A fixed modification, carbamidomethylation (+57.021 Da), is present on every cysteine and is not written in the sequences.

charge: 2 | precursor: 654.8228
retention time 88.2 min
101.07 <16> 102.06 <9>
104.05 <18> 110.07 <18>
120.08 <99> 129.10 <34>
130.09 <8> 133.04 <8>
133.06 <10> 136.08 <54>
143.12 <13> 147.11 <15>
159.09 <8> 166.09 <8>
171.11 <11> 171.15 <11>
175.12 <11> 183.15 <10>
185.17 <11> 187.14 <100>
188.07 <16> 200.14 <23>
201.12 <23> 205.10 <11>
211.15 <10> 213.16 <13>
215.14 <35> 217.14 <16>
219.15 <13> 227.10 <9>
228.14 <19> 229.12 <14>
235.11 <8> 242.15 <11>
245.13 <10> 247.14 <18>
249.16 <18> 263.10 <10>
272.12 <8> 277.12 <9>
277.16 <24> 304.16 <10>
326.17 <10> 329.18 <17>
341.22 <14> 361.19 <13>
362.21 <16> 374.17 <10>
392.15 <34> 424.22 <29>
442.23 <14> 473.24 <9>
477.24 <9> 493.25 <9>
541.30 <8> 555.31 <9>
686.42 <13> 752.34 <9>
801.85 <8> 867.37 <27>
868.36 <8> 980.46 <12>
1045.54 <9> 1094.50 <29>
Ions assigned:
- y1 +K, 147.11
- y3 +SQ, 362.21
- y4 +M, 493.25
- y6 +QM, 752.34
- y7 +D, 867.37
- y8 +L, 980.46
- y9 +N, 1094.50
- b2 +TL, 215.14
- b3 +N, 329.18
- y1-H2O, 129.10
- y1-NH3, 130.09
- a2, 187.14
- internal LNL, 341.22
- immonium Q, 101.07
- immonium M, 104.05
Proposed peptide: TLNLDQMMSQK
Certainty: 99%
Modifications: none; Mass error: +7.4 ppm; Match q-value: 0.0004; Protein match: Dihydrolipoyl dehydrogenase (NEMVEDRAFT_v1g177276, A7RFT6); Cleavage: one end was not made by the enzyme

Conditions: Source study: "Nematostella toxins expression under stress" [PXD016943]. The origin of the sample is Nematostella vectensis. Digestion was done with trypsin. Spectra were recorded on Q Exactive using HCD fragmentation.